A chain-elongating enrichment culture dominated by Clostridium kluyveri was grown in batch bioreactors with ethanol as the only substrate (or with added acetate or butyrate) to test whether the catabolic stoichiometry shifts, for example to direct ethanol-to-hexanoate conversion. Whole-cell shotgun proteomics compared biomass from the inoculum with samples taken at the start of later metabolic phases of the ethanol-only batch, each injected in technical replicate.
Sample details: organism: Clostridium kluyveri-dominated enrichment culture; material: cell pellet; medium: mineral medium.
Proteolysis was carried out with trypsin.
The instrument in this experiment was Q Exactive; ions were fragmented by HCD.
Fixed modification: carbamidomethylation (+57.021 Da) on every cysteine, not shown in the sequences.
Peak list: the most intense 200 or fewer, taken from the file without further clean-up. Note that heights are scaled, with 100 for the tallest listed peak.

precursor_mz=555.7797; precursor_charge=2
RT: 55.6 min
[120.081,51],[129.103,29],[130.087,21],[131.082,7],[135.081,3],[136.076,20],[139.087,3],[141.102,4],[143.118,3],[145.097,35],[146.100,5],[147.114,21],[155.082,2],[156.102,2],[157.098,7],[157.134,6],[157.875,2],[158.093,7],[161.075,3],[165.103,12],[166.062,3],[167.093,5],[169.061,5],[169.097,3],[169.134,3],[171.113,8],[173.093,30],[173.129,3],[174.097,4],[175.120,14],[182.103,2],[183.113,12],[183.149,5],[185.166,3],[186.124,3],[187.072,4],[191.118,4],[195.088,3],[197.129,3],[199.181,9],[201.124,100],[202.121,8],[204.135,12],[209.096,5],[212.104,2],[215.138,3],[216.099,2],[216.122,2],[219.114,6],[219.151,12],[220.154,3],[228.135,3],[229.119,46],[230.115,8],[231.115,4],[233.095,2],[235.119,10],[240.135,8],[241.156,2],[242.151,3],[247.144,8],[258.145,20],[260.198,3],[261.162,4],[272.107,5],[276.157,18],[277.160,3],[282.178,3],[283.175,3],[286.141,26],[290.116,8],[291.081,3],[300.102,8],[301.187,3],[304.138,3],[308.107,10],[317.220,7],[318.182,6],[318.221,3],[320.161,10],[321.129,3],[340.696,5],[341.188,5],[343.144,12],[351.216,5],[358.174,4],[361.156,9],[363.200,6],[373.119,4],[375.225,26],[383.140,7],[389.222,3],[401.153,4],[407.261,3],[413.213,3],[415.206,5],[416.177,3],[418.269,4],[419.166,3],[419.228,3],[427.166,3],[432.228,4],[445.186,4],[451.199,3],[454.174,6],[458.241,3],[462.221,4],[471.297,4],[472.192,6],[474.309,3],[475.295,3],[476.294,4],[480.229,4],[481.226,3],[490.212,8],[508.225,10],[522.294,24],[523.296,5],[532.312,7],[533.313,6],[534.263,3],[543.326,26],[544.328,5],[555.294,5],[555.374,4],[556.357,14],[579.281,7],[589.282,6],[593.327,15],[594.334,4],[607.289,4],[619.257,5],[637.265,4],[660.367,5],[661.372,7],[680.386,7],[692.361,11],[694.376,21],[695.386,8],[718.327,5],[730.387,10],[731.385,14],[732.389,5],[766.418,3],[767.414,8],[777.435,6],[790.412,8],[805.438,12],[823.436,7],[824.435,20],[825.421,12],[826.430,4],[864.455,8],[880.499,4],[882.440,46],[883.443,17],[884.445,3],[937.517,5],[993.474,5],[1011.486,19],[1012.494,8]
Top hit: VEGMTAFVEK
Est. probability: 99%
Could also be: -
Mods: none; Theoretical neutral mass: 1109.5427 Da; Explained intensity: 52%; Residues whose order the peaks leave open: none
Fragment matches: 120.081 imm F, 129.103 y1-H2O+, 130.087 y1-NH3+, 145.097 TA-CO internal, 146.100 TA-CO internal M+1, 147.114 y1+, 155.082 TA-H2O internal, 169.061 EG-H2O internal, 173.093 TA internal, 174.097 TA internal M+1, 187.072 EG internal, 191.118 AF-CO internal, 201.124 a2+, 219.114 AF internal, 219.151 FV-CO internal, 220.154 FV-CO internal M+1, 229.119 b2+, 233.095 MT internal, 247.144 FV internal, 258.145 a3+, 272.107 GMT-H2O internal, 276.157 y2+, 277.160 y2+ M+1, 286.141 b3+, 290.116 GMT internal, 318.182 AFV internal, 320.161 TAF internal, 361.156 GMTA internal, 375.225 y3+, 413.213 y7++, 419.228 TAFV internal, 451.199 MTAF internal, 522.294 y4+, 523.296 y4+ M+1, 593.327 y5+, 594.334 y5+ M+1, 694.376 y6+, 695.386 y6+ M+1, 718.327 b7-H2O+, 825.421 y7+, 826.430 y7+ M+1, 882.440 y8+, 883.443 y8+ M+1, 884.445 y8+ M+2, 993.474 y9-H2O+, 1011.486 y9+, 1012.494 y9+ M+1